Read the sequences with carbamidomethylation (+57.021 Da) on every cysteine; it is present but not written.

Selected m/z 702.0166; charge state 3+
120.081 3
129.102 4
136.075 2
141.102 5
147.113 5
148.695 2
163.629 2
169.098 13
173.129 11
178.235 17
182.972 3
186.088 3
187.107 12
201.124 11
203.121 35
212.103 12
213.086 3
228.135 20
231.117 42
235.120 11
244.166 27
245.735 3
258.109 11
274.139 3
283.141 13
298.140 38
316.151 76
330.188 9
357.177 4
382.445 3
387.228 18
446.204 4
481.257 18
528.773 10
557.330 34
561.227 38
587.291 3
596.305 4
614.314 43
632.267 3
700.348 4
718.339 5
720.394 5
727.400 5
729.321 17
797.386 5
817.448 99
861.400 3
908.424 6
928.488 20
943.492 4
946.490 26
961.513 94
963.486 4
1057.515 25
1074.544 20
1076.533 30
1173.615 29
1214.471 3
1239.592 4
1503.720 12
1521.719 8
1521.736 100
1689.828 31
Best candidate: ISDVPAPNAYDPHLPDGTPK (prob. 99%)
Modifications: none
Precursor error: +0.3 ppm
Matched intensity: 54%
Bond coverage: 11 of 19
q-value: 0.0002
Protein: Uncharacterized protein LOC113508408 isoform X1 (LOC113508408, A0A7E5X3K0)
Position in protein: 796-815
Interpreted peaks:
mz,ion
129.102,y1-H2O
136.075,Imm-Y
141.102,internal PA-CO
147.113,y1
169.098,internal PA
173.129,a2
186.088,internal NA
201.124,b2
212.103,internal PN
213.086,internal DP
235.120,internal PH
244.166,y2
283.141,internal APN
298.140,b3-H2O
316.151,b3
446.204,internal PNAY
481.257,y9²⁺
561.227,internal PNAYD
596.305,y6-H2O
614.314,y6
727.400,y7
943.492,y9-H2O
961.513,y9
1076.533,y10
1239.592,y11
1503.720,y14-H2O
1521.736,y14
1689.828,y16

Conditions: Species listed for the study: Spodoptera frugiperda and Trichoplusia ni. The sample: strain: High Five; material: cells; extract: tryptic peptides, high pH reversed-phase prefractionated; method: MaxQuant Andromeda peak list, HCD FTMS. The enzyme used for digestion was trypsin. Fragment m/z values are singly charged equivalents where a charge could be assigned, and as recorded otherwise.